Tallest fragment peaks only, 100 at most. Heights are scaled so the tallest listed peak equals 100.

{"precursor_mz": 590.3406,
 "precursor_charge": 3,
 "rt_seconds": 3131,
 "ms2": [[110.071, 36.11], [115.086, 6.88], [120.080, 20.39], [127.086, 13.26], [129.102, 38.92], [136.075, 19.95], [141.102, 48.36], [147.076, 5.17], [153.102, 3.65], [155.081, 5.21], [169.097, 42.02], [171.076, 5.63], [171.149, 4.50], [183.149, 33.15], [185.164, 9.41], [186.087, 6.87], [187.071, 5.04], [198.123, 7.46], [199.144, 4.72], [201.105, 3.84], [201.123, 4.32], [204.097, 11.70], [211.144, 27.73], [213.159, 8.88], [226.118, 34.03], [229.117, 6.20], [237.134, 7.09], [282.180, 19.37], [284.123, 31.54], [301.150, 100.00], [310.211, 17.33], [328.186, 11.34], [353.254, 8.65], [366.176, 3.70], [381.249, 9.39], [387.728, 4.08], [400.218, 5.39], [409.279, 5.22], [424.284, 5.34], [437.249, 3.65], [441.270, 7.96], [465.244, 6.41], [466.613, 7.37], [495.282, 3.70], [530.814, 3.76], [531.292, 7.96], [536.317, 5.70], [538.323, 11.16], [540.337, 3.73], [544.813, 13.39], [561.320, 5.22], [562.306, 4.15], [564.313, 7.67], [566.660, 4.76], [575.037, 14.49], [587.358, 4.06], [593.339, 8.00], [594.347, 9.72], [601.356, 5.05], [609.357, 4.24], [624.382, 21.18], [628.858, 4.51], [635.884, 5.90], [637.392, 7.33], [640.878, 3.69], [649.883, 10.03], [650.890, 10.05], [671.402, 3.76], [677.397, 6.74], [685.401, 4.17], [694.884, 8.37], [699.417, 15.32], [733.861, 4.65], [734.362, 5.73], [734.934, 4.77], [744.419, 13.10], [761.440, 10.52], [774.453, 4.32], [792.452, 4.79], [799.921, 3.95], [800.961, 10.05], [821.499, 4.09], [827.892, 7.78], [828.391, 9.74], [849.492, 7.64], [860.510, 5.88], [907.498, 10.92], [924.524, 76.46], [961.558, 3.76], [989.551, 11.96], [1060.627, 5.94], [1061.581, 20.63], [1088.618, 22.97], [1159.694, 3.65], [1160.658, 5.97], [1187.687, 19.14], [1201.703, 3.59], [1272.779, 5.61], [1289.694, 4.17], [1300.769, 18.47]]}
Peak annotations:
  110.071 H immonium
  141.102 a2+
  169.097 b2+
  171.149 int VV-CO
  183.149 int PL-CO
  185.164 int LV-CO
  186.087 y2-H2O+
  187.071 y2-NH3+
  198.123 int PQ-CO
  199.144 int VV
  201.123 int SI
  204.097 y2+
  211.144 int PL
  213.159 int LV
  226.118 int PQ
  229.117 int VE
  237.134 int VH
  282.180 b3+
  284.123 y3-NH3+
  301.150 y3+
  310.211 int PLV
  328.186 int VVE
  353.254 a4+
  366.176 int EVH
  381.249 b4+
  400.218 y4+
  409.279 int PLVV
  441.270 int LVVE
  465.244 int VEVH
  531.292 y10++
  538.323 int PLVVE
  566.660 y16+++
  609.357 b6+
  624.382 int PARSIV
  628.858 b12++
  637.392 int PLVVEV
  685.401 b13++
  694.884 y13++
  734.934 b14++
  744.419 y14++
  774.453 b15-H2O++
  792.452 y15-NH3++
  800.961 y15++
  849.492 y16++
  907.498 y9-NH3+
  924.524 y9+
  1061.581 y10+
  1160.658 y11+
  1289.694 y12+
Likeliest peptide: APLVVEVHPARSIVPQG, probability 99%
Mods: none; Calculated monoisotopic mass: 1767.9996 Da; Precursor mass error: +0.2 ppm; Matched intensity: 64%; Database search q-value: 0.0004; Source protein: Basement membrane-specific heparan sulfate proteoglycan core protein (HSPG2, P98160); Location: 1675-1691; Taxon: Homo sapiens; Precursor neutral mass: 1768.000 Da; Residues whose order the peaks leave open: P9-S12, Q16-G17

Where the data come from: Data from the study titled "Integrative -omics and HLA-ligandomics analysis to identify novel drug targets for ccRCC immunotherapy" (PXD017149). The material is from Homo sapiens. Experimental condition: material: tumor tissue; clinical group: clear cell renal cell carcinoma; extract: HLA class II peptides (Tü39 and L243 immunoprecipitation). The peptides were not produced by a protease digestion step. Acquisition details: instrument LTQ Orbitrap, fragmentation HCD.